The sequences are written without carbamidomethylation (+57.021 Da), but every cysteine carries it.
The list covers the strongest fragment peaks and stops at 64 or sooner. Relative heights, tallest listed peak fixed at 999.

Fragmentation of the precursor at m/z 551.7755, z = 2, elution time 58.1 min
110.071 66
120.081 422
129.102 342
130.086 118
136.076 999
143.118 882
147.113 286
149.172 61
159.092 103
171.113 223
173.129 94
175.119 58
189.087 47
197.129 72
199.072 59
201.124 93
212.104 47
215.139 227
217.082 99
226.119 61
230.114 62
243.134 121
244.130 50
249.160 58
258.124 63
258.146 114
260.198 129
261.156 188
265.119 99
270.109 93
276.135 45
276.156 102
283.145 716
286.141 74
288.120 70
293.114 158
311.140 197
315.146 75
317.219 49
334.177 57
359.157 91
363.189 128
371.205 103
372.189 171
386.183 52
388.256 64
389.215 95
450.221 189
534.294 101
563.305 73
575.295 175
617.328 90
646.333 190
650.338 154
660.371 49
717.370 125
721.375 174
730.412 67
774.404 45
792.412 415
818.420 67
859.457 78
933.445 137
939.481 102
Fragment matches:
m/z 120.081: immonium F
m/z 129.102: y1-H2O
m/z 130.086: y1-NH3
m/z 136.076: immonium Y
m/z 147.113: y1
m/z 173.129: int SL-CO
m/z 189.087: int SE-CO
m/z 199.072: int SE-H2O
m/z 201.124: int SL
m/z 212.104: int AAS-H2O
m/z 217.082: int SE
m/z 230.114: int AAS
m/z 258.146: y2-H2O
m/z 276.156: y2
m/z 283.145: a2
m/z 311.140: b2
m/z 363.189: y3
m/z 450.221: y4
m/z 563.305: y5
m/z 650.338: y6
m/z 721.375: y7
m/z 774.404: y8-H2O
m/z 792.412: y8
m/z 939.481: y9
Sequence: YFAASLSSEK, probability 0.99
PTMs: none
Chemical formula: C50H75N11O17
Precursor mass error: +2.0 ppm
Matched intensity: 52%
Observed mass: 1101.536 Da
Order not shown by the fragments: none

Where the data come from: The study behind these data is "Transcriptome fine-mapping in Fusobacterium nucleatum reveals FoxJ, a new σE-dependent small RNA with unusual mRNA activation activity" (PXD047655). The sample material stems from Fusobacterium nucleatum subsp. nucleatum ATCC 23726. Recorded for this sample: strain: ATCC 23726; material: cells; genome: NZ_CP028109.1. Digestion: trypsin. Spectra from Orbitrap Fusion, fragmentation method HCD.